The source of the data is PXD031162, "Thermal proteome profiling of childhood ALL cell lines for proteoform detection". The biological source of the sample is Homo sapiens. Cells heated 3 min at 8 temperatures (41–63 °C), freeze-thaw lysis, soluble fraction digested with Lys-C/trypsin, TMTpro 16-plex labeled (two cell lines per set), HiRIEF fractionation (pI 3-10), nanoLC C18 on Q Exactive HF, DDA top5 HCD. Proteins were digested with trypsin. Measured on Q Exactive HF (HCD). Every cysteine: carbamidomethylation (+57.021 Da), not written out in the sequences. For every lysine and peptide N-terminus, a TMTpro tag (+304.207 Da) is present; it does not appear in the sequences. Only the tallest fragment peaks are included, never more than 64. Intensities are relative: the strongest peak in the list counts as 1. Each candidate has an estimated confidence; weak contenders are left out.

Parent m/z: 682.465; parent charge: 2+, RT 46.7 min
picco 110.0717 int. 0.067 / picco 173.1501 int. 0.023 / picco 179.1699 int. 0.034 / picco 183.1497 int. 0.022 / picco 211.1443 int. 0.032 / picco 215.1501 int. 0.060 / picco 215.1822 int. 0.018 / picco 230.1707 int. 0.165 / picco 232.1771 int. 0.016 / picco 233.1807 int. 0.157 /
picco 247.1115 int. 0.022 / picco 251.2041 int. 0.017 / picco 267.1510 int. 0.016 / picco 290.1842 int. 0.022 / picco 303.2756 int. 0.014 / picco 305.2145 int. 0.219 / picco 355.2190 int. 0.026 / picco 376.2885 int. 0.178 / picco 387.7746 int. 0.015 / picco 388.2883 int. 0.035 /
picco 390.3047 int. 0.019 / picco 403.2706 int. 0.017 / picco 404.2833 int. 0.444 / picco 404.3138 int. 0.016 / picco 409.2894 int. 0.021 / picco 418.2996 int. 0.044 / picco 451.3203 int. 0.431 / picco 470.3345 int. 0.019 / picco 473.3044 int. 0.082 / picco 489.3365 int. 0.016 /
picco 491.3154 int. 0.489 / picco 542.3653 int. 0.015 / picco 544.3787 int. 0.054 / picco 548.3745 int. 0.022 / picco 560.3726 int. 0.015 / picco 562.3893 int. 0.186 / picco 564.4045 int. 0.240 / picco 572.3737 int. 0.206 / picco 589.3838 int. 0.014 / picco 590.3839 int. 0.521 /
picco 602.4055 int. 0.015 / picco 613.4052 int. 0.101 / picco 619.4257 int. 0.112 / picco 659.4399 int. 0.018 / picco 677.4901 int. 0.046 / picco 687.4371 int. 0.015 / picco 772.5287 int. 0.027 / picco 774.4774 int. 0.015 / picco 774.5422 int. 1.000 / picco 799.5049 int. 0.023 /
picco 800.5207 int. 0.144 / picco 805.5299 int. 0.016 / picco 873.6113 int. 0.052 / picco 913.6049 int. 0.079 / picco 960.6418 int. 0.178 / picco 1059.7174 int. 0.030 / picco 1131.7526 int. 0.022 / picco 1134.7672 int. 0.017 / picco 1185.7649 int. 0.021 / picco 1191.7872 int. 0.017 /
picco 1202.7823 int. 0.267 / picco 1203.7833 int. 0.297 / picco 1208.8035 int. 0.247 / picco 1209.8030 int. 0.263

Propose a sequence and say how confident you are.
VSVPLLK - almost certain, 99%

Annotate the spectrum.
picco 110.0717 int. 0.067 ? / picco 173.1501 int. 0.023 ? / picco 179.1699 int. 0.034 ? / picco 183.1497 int. 0.022 internal-PL-CO / picco 211.1443 int. 0.032 internal-PL / picco 215.1501 int. 0.060 ? / picco 215.1822 int. 0.018 ? / picco 230.1707 int. 0.165 ? / picco 232.1771 int. 0.016 ? / picco 233.1807 int. 0.157 ? /
picco 247.1115 int. 0.022 ? / picco 251.2041 int. 0.017 ? / picco 267.1510 int. 0.016 ? / picco 290.1842 int. 0.022 ? / picco 303.2756 int. 0.014 ? / picco 305.2145 int. 0.219 intact tag / picco 355.2190 int. 0.026 ? / picco 376.2885 int. 0.178 a(1) / picco 387.7746 int. 0.015 y(4)++ / picco 388.2883 int. 0.035 ? /
picco 390.3047 int. 0.019 ? / picco 403.2706 int. 0.017 ? / picco 404.2833 int. 0.444 b(1) / picco 404.3138 int. 0.016 ? / picco 409.2894 int. 0.021 ? / picco 418.2996 int. 0.044 ? / picco 451.3203 int. 0.431 y(1) / picco 470.3345 int. 0.019 ? / picco 473.3044 int. 0.082 b(2)-H2O / picco 489.3365 int. 0.016 ? /
picco 491.3154 int. 0.489 b(2) / picco 542.3653 int. 0.015 ? / picco 544.3787 int. 0.054 ? / picco 548.3745 int. 0.022 ? / picco 560.3726 int. 0.015 ? / picco 562.3893 int. 0.186 a(3) / picco 564.4045 int. 0.240 y(2) / picco 572.3737 int. 0.206 b(3)-H2O / picco 589.3838 int. 0.014 ? / picco 590.3839 int. 0.521 b(3) /
picco 602.4055 int. 0.015 ? / picco 613.4052 int. 0.101 ? / picco 619.4257 int. 0.112 ? / picco 659.4399 int. 0.018 a(4) / picco 677.4901 int. 0.046 y(3) / picco 687.4371 int. 0.015 b(4) / picco 772.5287 int. 0.027 a(5) / picco 774.4774 int. 0.015 ? / picco 774.5422 int. 1.000 y(4) / picco 799.5049 int. 0.023 ? /
picco 800.5207 int. 0.144 b(5) / picco 805.5299 int. 0.016 ? / picco 873.6113 int. 0.052 y(5) / picco 913.6049 int. 0.079 b(6) / picco 960.6418 int. 0.178 y(6) / picco 1059.7174 int. 0.030 ? / picco 1131.7526 int. 0.022 ? / picco 1134.7672 int. 0.017 ? / picco 1185.7649 int. 0.021 ? / picco 1191.7872 int. 0.017 ? /
picco 1202.7823 int. 0.267 ? / picco 1203.7833 int. 0.297 ? / picco 1208.8035 int. 0.247 ? / picco 1209.8030 int. 0.263 ?

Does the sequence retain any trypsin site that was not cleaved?
No missed sites.

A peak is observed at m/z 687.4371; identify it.
You are looking at b(4) at m/z 687.4371, which corresponds to the first 4 residues (VSVP), charge 1+.